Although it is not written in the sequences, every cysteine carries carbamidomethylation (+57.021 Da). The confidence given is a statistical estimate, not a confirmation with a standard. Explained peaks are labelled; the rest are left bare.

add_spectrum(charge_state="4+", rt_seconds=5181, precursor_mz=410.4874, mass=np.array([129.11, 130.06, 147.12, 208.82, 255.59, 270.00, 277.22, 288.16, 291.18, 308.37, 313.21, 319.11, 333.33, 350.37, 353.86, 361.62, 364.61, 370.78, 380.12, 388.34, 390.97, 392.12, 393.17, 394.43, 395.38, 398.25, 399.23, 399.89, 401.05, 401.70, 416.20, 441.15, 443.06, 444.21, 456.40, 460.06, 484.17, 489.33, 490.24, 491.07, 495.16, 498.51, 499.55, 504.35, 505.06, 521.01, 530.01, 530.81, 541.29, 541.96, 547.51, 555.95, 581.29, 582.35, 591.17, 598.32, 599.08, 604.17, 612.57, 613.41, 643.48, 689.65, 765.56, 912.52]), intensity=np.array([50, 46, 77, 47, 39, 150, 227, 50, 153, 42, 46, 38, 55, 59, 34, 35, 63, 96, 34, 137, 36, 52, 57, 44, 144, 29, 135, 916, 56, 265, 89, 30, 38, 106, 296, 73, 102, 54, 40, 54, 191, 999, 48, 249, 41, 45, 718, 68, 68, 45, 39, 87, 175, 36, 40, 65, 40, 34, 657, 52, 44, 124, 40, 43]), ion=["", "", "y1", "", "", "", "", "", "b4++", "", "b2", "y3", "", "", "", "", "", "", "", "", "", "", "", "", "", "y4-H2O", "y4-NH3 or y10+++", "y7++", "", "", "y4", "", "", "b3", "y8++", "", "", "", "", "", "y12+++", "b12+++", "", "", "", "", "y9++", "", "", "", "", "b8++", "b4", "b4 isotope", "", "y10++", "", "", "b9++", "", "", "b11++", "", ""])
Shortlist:
#1 (carb)-IRMHFIRILPGDK, 0.85
PTMs: carbamylation on the N-terminus
Chemical formula: C74H123N23O17S
Monoisotopic mass: 1637.9188 Da
Backbone bonds with an ion: 11 of 12
Protein: Translation initiation factor IF-1 (infA, P20458)
Taxon: Bacillus subtilis
Precursor neutral mass: 1637.920 Da
Residues the ladder does not order: R7-I8

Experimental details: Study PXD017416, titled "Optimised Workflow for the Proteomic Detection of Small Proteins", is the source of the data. Species sampled: Bacillus subtilis subsp. subtilis str. 168. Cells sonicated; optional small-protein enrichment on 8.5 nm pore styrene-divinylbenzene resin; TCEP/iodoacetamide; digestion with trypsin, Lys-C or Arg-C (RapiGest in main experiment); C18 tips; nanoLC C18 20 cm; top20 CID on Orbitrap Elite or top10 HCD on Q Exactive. Recorded for this sample: strain: 168 trp+; material: cells; extract: Lys-C digest; method: LTQ Orbitrap Elite, CID. The peptides come from proteins digested with trypsin. Acquired with CID fragmentation. MS2 resolution: low (0.5 m/z tolerance).